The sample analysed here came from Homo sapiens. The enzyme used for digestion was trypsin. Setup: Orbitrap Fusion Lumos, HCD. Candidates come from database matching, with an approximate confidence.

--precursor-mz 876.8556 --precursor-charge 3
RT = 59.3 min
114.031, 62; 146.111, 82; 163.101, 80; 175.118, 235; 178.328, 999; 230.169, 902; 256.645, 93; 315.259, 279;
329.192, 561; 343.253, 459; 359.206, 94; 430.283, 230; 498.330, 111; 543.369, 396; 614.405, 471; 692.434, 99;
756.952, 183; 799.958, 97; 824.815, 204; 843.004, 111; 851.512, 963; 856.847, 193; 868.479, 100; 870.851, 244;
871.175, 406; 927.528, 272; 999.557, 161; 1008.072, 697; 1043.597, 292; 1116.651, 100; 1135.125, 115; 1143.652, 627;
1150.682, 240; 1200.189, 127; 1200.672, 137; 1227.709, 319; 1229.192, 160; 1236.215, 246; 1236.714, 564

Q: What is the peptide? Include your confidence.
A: [TMT6plex]-ISLAPTDVK[TMT6plex]ELSTK[TMT6plex]EPGR
Probability: 0.99
Could also be: n/a

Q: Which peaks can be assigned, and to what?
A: 175.118 (y1), 329.192 (y3), 1116.651 (y8), 851.512 (y11^2), 1008.072 (y14^2), 1043.597 (y15^2), 1143.652 (y17^2), 343.253 (b1), 430.283 (b2), 543.369 (b3), 614.405 (b4), 927.528 (b7), 692.434 (b9^2), 756.952 (b10^2), 1150.682 (b15^2), 1227.709 (b17^2), 843.004 (y11-NH3^2), 999.557 (y14-NH3^2), 315.259 (a1), 870.851 (precursor-H2O^3), 871.175 (precursor-NH3^3), 230.169 (intact tag)

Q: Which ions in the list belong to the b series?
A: b1, b2, b3, b4, b7, b9, b10, b15 and b17.

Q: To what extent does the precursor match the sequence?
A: The calculated m/z equals 876.8562; accordingly, the error equals -0.6 ppm.

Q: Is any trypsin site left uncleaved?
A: Count: 2. Location: after K9 and K14.